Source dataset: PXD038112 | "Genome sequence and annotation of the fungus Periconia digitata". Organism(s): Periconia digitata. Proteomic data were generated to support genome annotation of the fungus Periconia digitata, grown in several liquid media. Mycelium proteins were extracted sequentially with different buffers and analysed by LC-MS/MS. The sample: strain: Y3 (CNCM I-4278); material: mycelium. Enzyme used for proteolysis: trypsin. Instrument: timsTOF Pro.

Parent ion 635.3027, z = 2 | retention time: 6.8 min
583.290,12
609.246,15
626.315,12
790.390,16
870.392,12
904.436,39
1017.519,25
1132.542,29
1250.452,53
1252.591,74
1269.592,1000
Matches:
* HDINPSTAASEK (confidence 90%)
Modified residues: none | Elemental formula: C52H84N16O21 | Calculated monoisotopic mass: 1268.5997 Da | Error: -7.0 ppm | Source protein: DUF1770-domain-containing protein (PDIGIT_LOCUS9627, A0A9W4UJL4) | Location: 26-37 | Measured neutral mass: 1268.591 Da | Residues the ladder does not order: P5-K12
Annotation: 904.436 (y9); 1132.542 (y11); 1017.519 (y10); 790.390 (y8)